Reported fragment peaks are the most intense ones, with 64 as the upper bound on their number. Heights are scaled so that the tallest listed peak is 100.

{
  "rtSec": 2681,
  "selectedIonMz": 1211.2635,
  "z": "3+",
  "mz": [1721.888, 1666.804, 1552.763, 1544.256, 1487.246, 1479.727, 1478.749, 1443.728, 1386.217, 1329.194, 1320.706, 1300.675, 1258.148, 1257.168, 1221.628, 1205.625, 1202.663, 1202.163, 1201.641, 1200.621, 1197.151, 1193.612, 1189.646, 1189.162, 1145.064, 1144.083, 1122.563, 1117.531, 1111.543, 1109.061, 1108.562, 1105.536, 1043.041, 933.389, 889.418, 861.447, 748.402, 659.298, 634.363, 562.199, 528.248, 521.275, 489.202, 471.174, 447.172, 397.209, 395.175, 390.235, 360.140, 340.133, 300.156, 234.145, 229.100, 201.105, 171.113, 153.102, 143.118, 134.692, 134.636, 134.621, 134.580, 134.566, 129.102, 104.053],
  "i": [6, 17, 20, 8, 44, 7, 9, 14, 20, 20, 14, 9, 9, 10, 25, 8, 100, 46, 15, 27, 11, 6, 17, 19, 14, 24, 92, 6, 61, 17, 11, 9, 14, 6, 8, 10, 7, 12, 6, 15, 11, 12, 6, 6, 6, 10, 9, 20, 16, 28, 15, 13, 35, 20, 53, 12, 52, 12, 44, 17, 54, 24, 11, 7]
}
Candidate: AVEPMMSDNGSILAMSYLGSEKVVPNYNLMGVSK
Chance of being right: 0.99
Other possibilities: nothing close
Modified residues: none; Formula: C157H255N39O51S4; Theoretical neutral mass: 3630.7442 Da; Share of listed intensity explained: 63%; Bond coverage: 23 of 33; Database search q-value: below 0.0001; Neutral mass: 3630.769 Da; Stretches of unproven order: A1-V2, S16-L18, G19-K22, P25-Y27, G31-V32, S33-K34
Fragment ions: 1122.563 y10 | 1111.543 y31(3+) | 171.113 b2 | 143.118 a2 | 1487.246 y28(2+) | 229.100 internal-PM | 1200.621 y22(2+) | 1221.628 y11 | 1144.083 y21(2+) | 390.235 y4 | 201.105 internal-PM-CO | 1329.194 y25(2+) | 1552.763 y29(2+) | 1386.217 y26(2+) | 1109.061 y20(2+) 13C | 1666.804 y31(2+) | 360.140 internal-PMM | 562.199 internal-PMMSD | 300.156 b3 | 1443.728 y27(2+) | 1320.706 y12 | 1043.041 y19(2+) | 234.145 y2 | 153.102 b2-H2O | 659.298 b6 | 521.275 y5 | 528.248 b5 | 129.102 y1-H2O | 1108.562 y20(2+) | 397.209 b4 | 1257.168 y23(2+) | 861.447 y16(2+) | 1300.675 y24(2+) | 1478.749 y28-NH3(2+) | 1105.536 y10-NH3 | 1544.256 y29-NH3(2+) | 104.053 immonium M | 748.402 y7 | 634.363 y6 | 1721.888 y16 | 447.172 internal-PMMS

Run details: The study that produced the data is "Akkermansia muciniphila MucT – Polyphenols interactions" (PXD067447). Origin (species): Akkermansia muciniphila ATCC BAA-835. Sample details: strain: MucT (ATCC BAA-835); material: cells; medium: basal medium; treatment: vehicle control; time: 21 h. Digestion: trypsin. Mass spectrometer: Orbitrap Exploris 480. Fragmentation method: HCD.